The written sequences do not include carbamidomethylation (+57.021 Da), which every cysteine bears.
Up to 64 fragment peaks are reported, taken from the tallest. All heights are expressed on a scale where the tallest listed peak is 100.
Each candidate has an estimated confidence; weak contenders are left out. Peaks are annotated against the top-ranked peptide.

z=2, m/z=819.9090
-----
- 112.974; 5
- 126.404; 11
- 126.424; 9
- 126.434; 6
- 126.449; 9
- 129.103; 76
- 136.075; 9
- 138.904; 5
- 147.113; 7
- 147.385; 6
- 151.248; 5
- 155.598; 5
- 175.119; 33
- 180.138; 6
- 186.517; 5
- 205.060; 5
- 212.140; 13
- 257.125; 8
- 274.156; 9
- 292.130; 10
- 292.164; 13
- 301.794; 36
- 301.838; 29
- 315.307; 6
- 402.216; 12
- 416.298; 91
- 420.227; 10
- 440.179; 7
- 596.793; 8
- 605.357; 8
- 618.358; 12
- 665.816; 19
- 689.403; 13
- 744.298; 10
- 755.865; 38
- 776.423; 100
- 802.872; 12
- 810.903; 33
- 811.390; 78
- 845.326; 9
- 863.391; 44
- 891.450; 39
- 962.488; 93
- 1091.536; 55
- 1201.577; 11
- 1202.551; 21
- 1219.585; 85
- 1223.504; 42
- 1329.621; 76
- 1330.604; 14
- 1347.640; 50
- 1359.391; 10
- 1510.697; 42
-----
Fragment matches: 776.423 -> y7, 962.488 -> y9, 416.298 -> y3, 1219.585 -> y11, 811.390 -> precursor-NH3²⁺, 1329.621 -> y12-H2O, 1091.536 -> y10, 1347.640 -> y12, 863.391 -> b7, 1510.697 -> y13, 1223.504 -> b11, 891.450 -> y8, 755.865 -> y13²⁺, 175.119 -> y1, 810.903 -> precursor-H2O²⁺, 1202.551 -> y11-NH3, 665.816 -> y12-NH3²⁺, 1330.604 -> y12-NH3, 689.403 -> y6, 292.164 -> b2, 618.358 -> y5, 402.216 -> b3-H2O, 1201.577 -> y11-H2O, 420.227 -> b3, 292.130 -> internal-YQ, 274.156 -> b2-H2O, 136.075 -> imm. Y, 257.125 -> internal-QQ
Putative peptide: KYQQEADSASDKLR
P(correct): 0.99
PTMs: none
Explained intensity: 77%
Cleavages seen: 11 of 13
From protein: Uncharacterized protein (SMACR_01306, A0A8S8ZXV2)
Taxon: Sordaria macrospora
Precursor neutral mass: 1637.803 Da

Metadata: In terms of species, the sample is from Sordaria macrospora. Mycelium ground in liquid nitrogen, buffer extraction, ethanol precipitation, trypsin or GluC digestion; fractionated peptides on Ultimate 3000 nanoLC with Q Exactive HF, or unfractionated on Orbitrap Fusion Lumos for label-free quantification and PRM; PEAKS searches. Sample details: strain: R19027 (wild type); genotype: wild type; genome: PRJNA391581; material: mycelium; time: 7 days; medium: BMM liquid medium; method: trypsin digestion, pH 8. Digestion was done with trypsin.